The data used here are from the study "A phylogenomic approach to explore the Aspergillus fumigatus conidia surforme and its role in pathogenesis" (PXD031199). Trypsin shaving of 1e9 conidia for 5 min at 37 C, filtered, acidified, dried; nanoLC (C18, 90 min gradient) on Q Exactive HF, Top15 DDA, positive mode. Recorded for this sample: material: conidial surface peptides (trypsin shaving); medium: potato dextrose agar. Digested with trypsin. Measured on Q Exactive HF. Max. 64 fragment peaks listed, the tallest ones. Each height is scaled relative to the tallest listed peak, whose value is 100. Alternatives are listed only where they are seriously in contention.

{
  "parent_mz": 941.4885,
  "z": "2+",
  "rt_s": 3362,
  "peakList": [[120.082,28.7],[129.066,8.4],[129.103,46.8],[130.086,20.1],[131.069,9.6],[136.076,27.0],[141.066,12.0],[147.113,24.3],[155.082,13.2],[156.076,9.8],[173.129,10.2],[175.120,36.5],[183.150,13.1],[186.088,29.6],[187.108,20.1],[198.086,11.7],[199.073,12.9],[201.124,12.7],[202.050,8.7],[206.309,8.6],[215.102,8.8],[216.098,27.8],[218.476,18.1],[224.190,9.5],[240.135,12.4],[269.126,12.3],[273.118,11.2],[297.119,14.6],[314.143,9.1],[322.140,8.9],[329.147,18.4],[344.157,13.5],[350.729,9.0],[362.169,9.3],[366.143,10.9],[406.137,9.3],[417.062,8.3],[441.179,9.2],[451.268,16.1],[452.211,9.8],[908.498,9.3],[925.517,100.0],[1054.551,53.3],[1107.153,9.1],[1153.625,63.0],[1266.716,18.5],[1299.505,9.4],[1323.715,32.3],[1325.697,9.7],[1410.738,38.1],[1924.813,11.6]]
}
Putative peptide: ASQGQSGIVEPTYIYLR, very strong, 99%
Theoretical neutral mass: 1880.9632 Da; Mass error: -0.4 ppm; Explained intensity: 55%; Bond coverage: 9 of 16; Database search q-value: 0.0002
Fragment assignments: imm. Y (136.08), b2-H2O (141.07), y1 (175.12), internal QG (186.09), internal SQ-H2O (198.09), internal SQ (216.10), b3-H2O (269.13), internal SQG (273.12), internal QGQ (314.14), b4 (344.16), internal PTY (362.17), y3 (451.27), y7-NH3 (908.50), y7 (925.52), y8 (1054.55), y9 (1153.63), y10 (1266.72), y11 (1323.72), y12 (1410.74)